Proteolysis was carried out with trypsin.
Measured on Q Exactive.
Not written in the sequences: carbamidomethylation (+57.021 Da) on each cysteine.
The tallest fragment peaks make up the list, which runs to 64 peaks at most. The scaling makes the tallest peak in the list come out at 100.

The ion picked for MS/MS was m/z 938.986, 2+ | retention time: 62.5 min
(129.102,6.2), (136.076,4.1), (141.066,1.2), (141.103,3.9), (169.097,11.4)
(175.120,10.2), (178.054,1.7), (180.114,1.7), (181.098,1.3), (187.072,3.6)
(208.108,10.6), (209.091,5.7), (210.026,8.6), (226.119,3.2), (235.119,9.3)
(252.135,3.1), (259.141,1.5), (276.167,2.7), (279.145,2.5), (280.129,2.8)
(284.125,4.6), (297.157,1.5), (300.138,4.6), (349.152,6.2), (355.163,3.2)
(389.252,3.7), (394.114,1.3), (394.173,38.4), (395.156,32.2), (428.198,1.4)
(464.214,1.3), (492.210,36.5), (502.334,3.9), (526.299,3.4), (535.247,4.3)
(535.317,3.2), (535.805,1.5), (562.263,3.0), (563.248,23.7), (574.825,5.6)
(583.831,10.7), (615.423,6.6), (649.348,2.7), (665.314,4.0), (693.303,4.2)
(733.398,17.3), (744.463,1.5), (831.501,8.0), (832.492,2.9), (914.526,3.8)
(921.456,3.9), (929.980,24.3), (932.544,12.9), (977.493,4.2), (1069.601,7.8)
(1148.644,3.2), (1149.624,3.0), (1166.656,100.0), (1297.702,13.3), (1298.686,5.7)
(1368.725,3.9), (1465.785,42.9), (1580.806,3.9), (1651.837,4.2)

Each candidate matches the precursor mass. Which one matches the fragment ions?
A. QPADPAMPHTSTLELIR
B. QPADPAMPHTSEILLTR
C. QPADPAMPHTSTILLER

QPADPAMPHTSEILLTR, option B.

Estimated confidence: 0.99
Annotation: 1166.656 y(10), 1465.785 y(13), 394.173 b(4)-H2O, 492.210 b(5)-NH3, 395.156 b(4)-NH3, 929.980 parent-H2O(2+), 563.248 b(6)-NH3, 733.398 y(13)(2+), 1297.702 y(11), 932.544 y(8), 169.097 int PA, 583.831 y(10)(2+), 208.108 b(2)-H2O, 175.120 y(1), 235.119 int PH, 831.501 y(7), 1069.601 y(9), 615.423 y(5), 209.091 b(2)-NH3, 574.825 y(10)-H2O(2+), 284.125 int PAD, 300.138 int PAM, 1651.837 y(15), 693.303 b(7)-H2O, 1580.806 y(14), 141.103 int PA-CO, 1368.725 y(12), 502.334 y(4), 914.526 y(8)-H2O, 389.252 y(3), 187.072 int AD, 526.299 y(9)-H2O(2+), 226.119 b(2), 1148.644 y(10)-H2O, 355.163 int ADPA, 562.263 b(6)-H2O, 1149.624 y(10)-NH3, 280.129 b(3)-NH3, 649.348 y(11)(2+), 276.167 y(2), 279.145 b(3)-H2O, 744.463 y(6), 259.141 y(2)-NH3, 297.157 b(3), 464.214 b(9)-H2O(2+)